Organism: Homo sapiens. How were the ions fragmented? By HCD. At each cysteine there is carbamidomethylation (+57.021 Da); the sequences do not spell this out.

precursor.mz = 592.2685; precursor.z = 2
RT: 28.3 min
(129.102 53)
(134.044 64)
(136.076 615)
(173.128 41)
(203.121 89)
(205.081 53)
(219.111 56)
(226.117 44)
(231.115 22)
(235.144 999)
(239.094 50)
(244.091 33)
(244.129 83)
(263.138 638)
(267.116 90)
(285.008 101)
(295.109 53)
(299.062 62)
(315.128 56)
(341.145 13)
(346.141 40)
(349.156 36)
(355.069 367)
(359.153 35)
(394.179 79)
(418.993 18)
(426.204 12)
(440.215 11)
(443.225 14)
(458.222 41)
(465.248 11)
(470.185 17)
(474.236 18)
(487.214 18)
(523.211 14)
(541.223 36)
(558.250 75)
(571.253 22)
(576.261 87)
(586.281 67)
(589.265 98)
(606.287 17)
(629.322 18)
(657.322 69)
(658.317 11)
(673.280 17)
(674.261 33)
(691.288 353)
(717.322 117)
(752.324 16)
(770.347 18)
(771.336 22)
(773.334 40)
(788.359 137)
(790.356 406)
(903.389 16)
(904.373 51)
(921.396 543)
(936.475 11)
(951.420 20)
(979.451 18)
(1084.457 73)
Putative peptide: VYMVDKDQAD - very high
Modifications: none
Theoretical neutral mass: 1182.5227 Da
From protein: Ephrin-B2 (EFNB2, P52799)
Neutral mass: 1182.522 Da
Ions assigned: a2 235.14, b2 263.14, Y immonium 136.08, y8 921.40, y7 790.36, y6 691.29, int(YM-CO) 267.12, int(MV-CO) 203.12, y5 576.26, int(DK) 244.13, b3 394.18, y5-H2O 558.25, y9 1084.46, y1 134.04, y3-H2O 315.13, int(YM) 295.11, y2 205.08, y8-NH3 904.37, int(VDKD) 458.22, y7-NH3 773.33, int(MVD) 346.14, int(DKD) 359.15, int(DQ) 244.09, y6-NH3 674.26, int(MV) 231.12, int(MVDK) 474.24, b8 979.45, int(DKDQ) 487.21, y6-H2O 673.28, y8-H2O 903.39, int(KDQA) 443.23, b7^2 426.20